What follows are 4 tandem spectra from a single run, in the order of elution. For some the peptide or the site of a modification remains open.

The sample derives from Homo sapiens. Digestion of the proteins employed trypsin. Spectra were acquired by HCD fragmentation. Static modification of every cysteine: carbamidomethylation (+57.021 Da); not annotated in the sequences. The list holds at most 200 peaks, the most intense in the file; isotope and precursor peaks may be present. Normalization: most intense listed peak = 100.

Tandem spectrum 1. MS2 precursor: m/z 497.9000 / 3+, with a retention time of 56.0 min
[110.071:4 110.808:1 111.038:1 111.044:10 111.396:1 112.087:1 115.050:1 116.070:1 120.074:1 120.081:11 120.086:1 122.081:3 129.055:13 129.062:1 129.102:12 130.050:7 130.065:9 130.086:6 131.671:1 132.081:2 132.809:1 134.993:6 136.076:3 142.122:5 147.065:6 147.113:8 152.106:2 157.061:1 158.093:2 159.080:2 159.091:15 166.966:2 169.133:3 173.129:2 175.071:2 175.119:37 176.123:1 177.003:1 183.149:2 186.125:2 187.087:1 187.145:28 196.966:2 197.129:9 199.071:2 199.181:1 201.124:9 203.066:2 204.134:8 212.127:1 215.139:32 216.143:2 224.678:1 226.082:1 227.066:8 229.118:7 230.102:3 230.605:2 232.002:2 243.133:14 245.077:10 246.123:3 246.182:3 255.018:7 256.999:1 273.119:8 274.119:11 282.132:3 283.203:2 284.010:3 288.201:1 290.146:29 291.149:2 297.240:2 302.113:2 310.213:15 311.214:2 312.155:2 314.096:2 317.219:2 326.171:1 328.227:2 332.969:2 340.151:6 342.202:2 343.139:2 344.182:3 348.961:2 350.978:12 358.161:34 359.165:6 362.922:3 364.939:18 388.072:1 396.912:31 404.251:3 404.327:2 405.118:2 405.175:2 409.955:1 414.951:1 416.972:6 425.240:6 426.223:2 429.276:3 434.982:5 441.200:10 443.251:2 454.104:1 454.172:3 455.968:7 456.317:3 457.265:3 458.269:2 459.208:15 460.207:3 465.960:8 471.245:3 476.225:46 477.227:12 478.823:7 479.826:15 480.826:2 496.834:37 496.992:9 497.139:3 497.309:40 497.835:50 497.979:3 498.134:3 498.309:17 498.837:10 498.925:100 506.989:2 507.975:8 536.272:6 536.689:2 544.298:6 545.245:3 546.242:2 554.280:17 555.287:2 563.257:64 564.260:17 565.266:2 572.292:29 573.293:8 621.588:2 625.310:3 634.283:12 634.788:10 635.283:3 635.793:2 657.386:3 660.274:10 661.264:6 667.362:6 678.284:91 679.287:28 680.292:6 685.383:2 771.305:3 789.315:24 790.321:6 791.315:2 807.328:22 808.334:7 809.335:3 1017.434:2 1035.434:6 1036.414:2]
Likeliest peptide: LTLEDLEDSWDR
Probability correct: 90%
Organism: Homo sapiens
Order not fixed by the main ion series: none
Peak labels: y_5 (678.284) | y_4 (563.257) | y_3 (476.225) | y_1 (175.119) | int. LED (358.161) | b_2 (215.139) | b_5 (572.292) | y_2 (290.146) | y_5 iso1 (679.287) | a_2 (187.145) | y_6-H2O (789.315) | y_6 (807.328) | b_5-H2O (554.280) | y_4 iso1 (564.260) | imm W (159.091) | int. TLED (459.208) | b_3-H2O (310.213) | int. LE (243.133) | y_3 iso1 (477.227) | int. SW (274.119) | y_5-H2O (660.274) | int. ED (245.077) | int. DL-CO (201.124) | b_2-H2O (197.129) | int. ED-H2O (227.066) | y_2-NH3 (273.119) | b_5 iso1 (573.293) | y_6 iso1 (808.334) | int. DL (229.118) | y_5-NH3 (661.264) | int. LED iso1 (359.165) | y_8 (1035.434) | y_5 iso2 (680.292) | int. LED-H2O (340.151) | a_5 (544.298) | b_6-H2O (667.362) | y_6-H2O iso1 (790.321) | int. LEDL (471.245) | int. TLE (344.182) | y_4 2+ (282.132) | a_6 (657.386) | int. SW-CO (246.123) | y_3-NH3 2+ (230.102) | y_6 iso2 (809.335) | b_4 (457.265) | y_4-H2O (545.245) | y_11 3+ (460.207) | b_5-H2O iso1 (555.287) | b_3-H2O iso1 (311.214) | b_3 (328.227) | int. DS-CO (175.071) | int. WD (302.113) | y_8-H2O (1017.434) | y_4 iso2 (565.266) | int. DS (203.066) | b_6 (685.383) | y_1-NH3 (158.093) | b_2 iso1 (216.143) | b_4 iso1 (458.269) | y_2 iso1 (291.149) | y_3-NH3 2+ iso1 (230.605) | int. TLE-H2O (326.171) | imm R-NH3 (112.087) | y_1 iso1 (176.123)

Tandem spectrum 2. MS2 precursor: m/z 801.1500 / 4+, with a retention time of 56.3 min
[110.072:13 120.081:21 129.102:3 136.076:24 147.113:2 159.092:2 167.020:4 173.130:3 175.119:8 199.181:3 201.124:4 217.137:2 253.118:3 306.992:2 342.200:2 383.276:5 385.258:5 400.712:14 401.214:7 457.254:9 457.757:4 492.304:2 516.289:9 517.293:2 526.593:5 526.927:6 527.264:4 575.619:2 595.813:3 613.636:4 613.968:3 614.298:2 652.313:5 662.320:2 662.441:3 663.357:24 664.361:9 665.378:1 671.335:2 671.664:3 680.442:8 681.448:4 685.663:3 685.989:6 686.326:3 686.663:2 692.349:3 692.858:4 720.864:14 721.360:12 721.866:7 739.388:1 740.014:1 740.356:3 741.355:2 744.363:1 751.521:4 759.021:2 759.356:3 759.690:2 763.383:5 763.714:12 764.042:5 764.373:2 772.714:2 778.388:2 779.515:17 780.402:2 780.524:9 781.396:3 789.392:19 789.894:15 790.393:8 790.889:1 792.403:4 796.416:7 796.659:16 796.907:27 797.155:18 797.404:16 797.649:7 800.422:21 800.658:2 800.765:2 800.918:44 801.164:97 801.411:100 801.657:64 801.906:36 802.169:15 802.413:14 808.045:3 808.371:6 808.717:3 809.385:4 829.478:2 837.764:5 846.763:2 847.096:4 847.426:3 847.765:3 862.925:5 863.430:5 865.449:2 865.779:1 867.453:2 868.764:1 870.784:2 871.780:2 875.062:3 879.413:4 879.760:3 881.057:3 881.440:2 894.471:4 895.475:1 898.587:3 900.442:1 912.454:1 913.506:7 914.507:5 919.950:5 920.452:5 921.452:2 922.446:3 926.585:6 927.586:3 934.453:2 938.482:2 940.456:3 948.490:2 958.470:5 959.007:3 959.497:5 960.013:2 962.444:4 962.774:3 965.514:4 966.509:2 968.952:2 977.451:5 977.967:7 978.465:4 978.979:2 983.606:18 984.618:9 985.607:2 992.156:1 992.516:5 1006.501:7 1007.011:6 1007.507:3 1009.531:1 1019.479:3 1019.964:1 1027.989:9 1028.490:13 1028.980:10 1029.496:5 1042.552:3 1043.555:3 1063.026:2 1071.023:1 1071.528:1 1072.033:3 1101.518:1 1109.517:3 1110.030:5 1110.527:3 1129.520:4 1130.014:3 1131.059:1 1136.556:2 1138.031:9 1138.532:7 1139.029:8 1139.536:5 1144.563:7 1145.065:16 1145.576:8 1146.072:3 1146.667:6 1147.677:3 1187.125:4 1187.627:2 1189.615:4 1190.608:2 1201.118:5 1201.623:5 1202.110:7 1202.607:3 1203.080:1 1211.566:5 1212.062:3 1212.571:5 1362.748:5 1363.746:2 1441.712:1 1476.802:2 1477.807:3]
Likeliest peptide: IIRPLSVFGYTDNFHGGHFEIHFNQVR with an M+1 precursor
Probability correct: 90%
Organism: Homo sapiens
Order not fixed by the main ion series: P4-S6, G17-H18, N24-V26
Peak labels: p-NH3 4+ iso1 (796.907) | y_5 (663.357) | imm Y (136.076) | imm F (120.081) | y_13 2+ (789.392) | b_9 (983.606) | p-NH3 4+ iso2 (797.155) | b_7 (779.515) | p-NH3 4+ (796.659) | p-NH3 4+ iso3 (797.404) | b_20 2+ iso1 (1145.065) | y_13 2+ iso1 (789.894) | y_12 2+ (720.864) | y_6 2+ (400.712) | imm H (110.072) | y_17 2+ iso1 (1028.490) | b_20 3+ iso1 (763.714) | y_12 2+ iso1 (721.360) | y_19 2+ (1138.031) | y_4 (516.289) | y_5 iso1 (664.361) | y_17 2+ (1027.989) | y_7 2+ (457.254) | b_7 iso1 (780.524) | y_13 2+ iso2 (790.393) | y_1 (175.119) | b_6 (680.442) | b_20 2+ iso2 (1145.576) | y_19 2+ iso2 (1139.029) | y_19 2+ iso1 (1138.532) | y_12 2+ iso2 (721.866) | y_6 2+ iso1 (401.214) | b_20 2+ (1144.563) | p-H2O 4+ (796.416) | y_7 (913.506) | b_18 2+ (1006.501) | y_13 3+ iso1 (526.927) | b_18 2+ iso1 (1007.011) | b_8 (926.585) | b_10 (1146.667) | y_7 iso1 (914.507) | y_19 2+ iso3 (1139.536) | b_21 2+ iso1 (1201.623) | y_14 2+ (862.925) | b_21 2+ (1201.118) | y_13 3+ (526.593) | y_16 2+ (977.451) | b_3 (383.276) | y_20 2+ iso2 (1212.571) | b_20 3+ (763.383) | b_20 3+ iso2 (764.042) | y_15 2+ iso1 (920.452) | y_15 2+ (919.950) | y_14 2+ iso1 (863.430) | y_20 2+ (1211.566) | b_12 (1362.748) | y_7 2+ iso1 (457.757) | y_9 (1189.615) | int. LS (201.124) | int. HFEI (527.264) | y_15 3+ (613.636) | a_7 (751.521) | y_19-NH3 2+ (1129.520) | b_6 iso1 (681.448) | b_22 3+ iso1 (847.096) | b_6-H2O (662.441) | a_2 (199.181) | b_8 iso1 (927.586) | b_20 2+ iso3 (1146.072) | y_19 3+ iso1 (759.356) | b_10 iso1 (1147.677) | y_18 2+ (1109.517) | y_20 2+ iso1 (1212.062) | b_22 3+ iso3 (847.765) | b_18 2+ iso2 (1007.507) | b_22 3+ iso2 (847.426) | y_11 2+ (692.349) | y_8 (1042.552) | y_8 iso1 (1043.555) | b_19-H2O 2+ iso2 (1072.033) | y_15 3+ iso1 (613.968) | y_17-NH3 2+ (1019.479) | y_20 3+ (808.045) | a_8 (898.587) | y_17 3+ (685.663) | int. LS-CO (173.130) | y_19-NH3 2+ iso1 (1130.014) | b_18 3+ iso1 (671.664) | b_13 iso1 (1477.807) | b_12 iso1 (1363.746) | b_20 3+ iso3 (764.373) | b_18 3+ (671.335) | y_14 3+ (575.619) | y_19 3+ iso2 (759.690) | y_19 3+ (759.021) | y_15 3+ iso2 (614.298) | b_9 2+ (492.304) | y_4 iso1 (517.293) | y_16-NH3 2+ (968.952) | b_22 3+ (846.763) | b_13 (1476.802) | y_9 iso1 (1190.608) | y_13 2+ iso3 (790.889) | b_19-H2O 2+ (1071.023) | y_25 3+ (992.156) | b_19-H2O 2+ iso1 (1071.528) | y_18 3+ (740.014)

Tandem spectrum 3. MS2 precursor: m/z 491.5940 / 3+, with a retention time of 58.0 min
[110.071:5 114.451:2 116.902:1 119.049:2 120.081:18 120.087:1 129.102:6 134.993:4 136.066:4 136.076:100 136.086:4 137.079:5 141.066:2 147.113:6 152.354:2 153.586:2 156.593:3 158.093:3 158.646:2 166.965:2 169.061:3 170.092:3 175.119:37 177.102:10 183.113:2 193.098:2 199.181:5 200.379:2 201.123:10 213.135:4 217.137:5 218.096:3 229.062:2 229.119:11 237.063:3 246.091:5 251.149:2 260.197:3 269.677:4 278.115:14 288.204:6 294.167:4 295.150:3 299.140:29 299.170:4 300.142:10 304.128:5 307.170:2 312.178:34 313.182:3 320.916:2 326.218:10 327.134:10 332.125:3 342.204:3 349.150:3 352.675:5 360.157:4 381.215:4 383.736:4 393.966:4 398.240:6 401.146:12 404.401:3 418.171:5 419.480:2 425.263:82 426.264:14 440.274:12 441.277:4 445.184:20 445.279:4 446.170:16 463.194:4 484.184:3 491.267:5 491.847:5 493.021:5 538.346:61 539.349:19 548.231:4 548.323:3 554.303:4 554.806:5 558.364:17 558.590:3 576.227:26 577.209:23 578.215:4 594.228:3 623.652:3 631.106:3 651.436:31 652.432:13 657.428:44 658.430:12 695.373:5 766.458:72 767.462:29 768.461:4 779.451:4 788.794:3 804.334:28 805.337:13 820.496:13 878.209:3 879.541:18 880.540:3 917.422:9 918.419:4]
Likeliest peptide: QGYNMLN(+0.98)LLIHR
Probability correct: 99%
Organism: Homo sapiens
Order not fixed by the main ion series: Q1-Y3
Peak labels: imm Y (136.076) | y_3 (425.263) | y_6 (766.458) | y_4 (538.346) | y_1 (175.119) | y_2 (312.178) | y_5 (651.436) | y_6 iso1 (767.462) | b_7-H2O (804.334) | b_5-H2O (576.227) | b_5-NH3 (577.209) | b_4-H2O (445.184) | y_4 iso1 (539.349) | y_7 (879.541) | b_4-NH3 (446.170) | y_3 iso1 (426.264) | int. YN (278.115) | b_7-H2O iso1 (805.337) | y_7 2+ (440.274) | int. LN(+0.98) (229.119) | int. LN(+0.98)-CO (201.123) | y_5 2+ (326.218) | b_8-H2O (917.422) | y_9-NH3 2+ iso1 (554.806) | imm H (110.071) | int. NM (246.091) | imm Y iso1 (137.079) | y_4 2+ (269.677) | y_9-NH3 2+ (554.303) | y_6 2+ (383.736) | y_6 iso2 (768.461) | b_4 (463.194) | int. MLN(+0.98) (360.157) | b_5-NH3 iso1 (578.215) | y_3 2+ (213.135) | y_2-H2O (294.167) | b_8-H2O iso1 (918.419) | y_2-NH3 (295.150) | int. LN(+0.98)L (342.204) | y_7 iso1 (880.540) | b_2-NH3 (169.061) | b_5 (594.228) | b_3 (349.150) | b_3-NH3 (332.125) | int. NM-CO (218.096) | y_2 2+ (156.593) | a_2 (158.093) | y_2 iso1 (313.182) | int. IH (251.149)

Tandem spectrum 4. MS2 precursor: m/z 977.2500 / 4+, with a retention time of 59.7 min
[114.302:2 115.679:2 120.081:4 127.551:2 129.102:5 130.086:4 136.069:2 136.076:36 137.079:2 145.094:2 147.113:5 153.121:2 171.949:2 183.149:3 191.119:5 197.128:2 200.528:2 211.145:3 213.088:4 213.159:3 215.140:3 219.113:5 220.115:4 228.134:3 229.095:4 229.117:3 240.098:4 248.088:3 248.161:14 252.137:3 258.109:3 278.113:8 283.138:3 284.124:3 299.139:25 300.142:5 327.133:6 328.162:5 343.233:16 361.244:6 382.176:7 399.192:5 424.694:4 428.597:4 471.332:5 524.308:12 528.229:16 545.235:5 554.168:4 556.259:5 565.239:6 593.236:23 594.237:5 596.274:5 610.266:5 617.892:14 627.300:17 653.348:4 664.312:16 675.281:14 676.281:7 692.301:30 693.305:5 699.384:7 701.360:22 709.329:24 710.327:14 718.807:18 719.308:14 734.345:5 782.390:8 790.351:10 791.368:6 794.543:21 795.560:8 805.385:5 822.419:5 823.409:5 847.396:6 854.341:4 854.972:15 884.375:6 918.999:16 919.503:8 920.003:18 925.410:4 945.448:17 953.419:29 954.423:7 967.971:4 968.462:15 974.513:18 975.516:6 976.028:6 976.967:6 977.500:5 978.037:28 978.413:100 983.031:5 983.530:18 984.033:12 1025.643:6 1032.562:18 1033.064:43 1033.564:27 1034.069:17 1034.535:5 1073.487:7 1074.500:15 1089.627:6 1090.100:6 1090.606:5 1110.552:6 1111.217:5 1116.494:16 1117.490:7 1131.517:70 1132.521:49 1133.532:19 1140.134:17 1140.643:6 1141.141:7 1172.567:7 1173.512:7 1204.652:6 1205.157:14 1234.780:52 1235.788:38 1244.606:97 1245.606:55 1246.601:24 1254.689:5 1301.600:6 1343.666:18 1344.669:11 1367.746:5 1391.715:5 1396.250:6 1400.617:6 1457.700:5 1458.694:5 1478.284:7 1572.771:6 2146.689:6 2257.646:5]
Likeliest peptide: YYPTAEEVYGPEVETIVQEEDTQPLTEPIIKPVK with an M+1 precursor
Probability correct: 55%
Lower-ranked matches: YYPTAEEVYGPEVETIVQEEDTQ(+0.98)PLTEPIIKPVK, probability 20%; YYPTAEEVYGPEVETIVQ(+0.98)EEDTQPLTEPIIKPVK, probability 15%
Organism: Homo sapiens
Peak labels (best match): y_11 (1234.780) | y_18 2+ iso1 (1033.064) | y_11 iso1 (1235.788) | imm Y (136.076) | b_8 (953.419) | y_18 2+ iso2 (1033.564) | a_2 (299.139) | y_7 (794.543) | y_17-NH3 2+ (974.513) | y_17 2+ iso1 (983.530) | y_18 2+ (1032.562) | int. PTAEEV (627.300) | y_18 2+ iso3 (1034.069) | y_16 2+ (918.999) | int. PTAEE (528.229) | y_3 (343.233) | b_9 (1116.494) | y_11 2+ (617.892) | y_17 2+ iso2 (984.033) | y_16 2+ iso1 (919.503) | b_10 (1173.512) | b_8 iso1 (954.423) | b_9 iso1 (1117.490) | b_2 (327.133) | b_5 (596.274) | y_1-H2O (129.102) | a_2 iso1 (300.142) | y_4 (471.332) | y_1 (147.113) | y_17 2+ (983.031) | int. PEVET (556.259) | y_1-NH3 (130.086) | int. GPE (284.124) | imm Y iso1 (137.079)